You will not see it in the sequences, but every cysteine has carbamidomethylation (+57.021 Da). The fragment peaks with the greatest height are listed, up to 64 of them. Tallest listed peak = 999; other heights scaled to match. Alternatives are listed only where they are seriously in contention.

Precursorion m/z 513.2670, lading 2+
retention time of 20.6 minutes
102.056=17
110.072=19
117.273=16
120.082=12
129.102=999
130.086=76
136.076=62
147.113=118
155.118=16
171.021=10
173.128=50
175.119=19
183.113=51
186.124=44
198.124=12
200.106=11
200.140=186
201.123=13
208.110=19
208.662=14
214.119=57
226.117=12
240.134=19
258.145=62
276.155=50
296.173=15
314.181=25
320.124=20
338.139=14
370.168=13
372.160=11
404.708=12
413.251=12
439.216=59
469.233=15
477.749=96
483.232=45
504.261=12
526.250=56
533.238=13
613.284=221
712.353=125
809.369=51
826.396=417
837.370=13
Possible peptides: {"AKNVSSYEK": "confident"}
Modified residues: none
Mass error: +0.5 ppm
Explained intensity: 88%
Protein match: Protein kinase C and casein kinase substrate in neurons protein 2 (PACSIN2, Q9UNF0)
Residues: 382-390
Species: Homo sapiens
Neutral mass: 1024.519 Da
Residues whose order the peaks leave open: none
Peak identities: 147.11 -> y1; 276.16 -> y2; 439.22 -> y3; 526.25 -> y4; 613.28 -> y5; 712.35 -> y6; 826.40 -> y7; 477.75 -> y8(2+); 200.14 -> b2; 314.18 -> b3; 413.25 -> b4; 129.10 -> y1-H2O; 130.09 -> y1-NH3; 258.15 -> y2-H2O; 809.37 -> y7-NH3; 469.23 -> y8-NH3(2+); 183.11 -> b2-NH3; 296.17 -> b3-H2O; 198.12 -> b4-H2O(2+); 504.26 -> parent-H2O(2+); 186.12 -> int(NV-CO); 214.12 -> int(NV); 102.06 -> immonium E; 136.08 -> immonium Y

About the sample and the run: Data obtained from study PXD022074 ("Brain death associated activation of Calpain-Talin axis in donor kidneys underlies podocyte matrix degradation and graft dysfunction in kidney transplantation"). This sample is of Homo sapiens origin. The sample: run type: fraction series; material: kidney cortex biopsy, pooled; fraction: gel slice 12. The protease here was trypsin. The measurements were made on Q Exactive HF.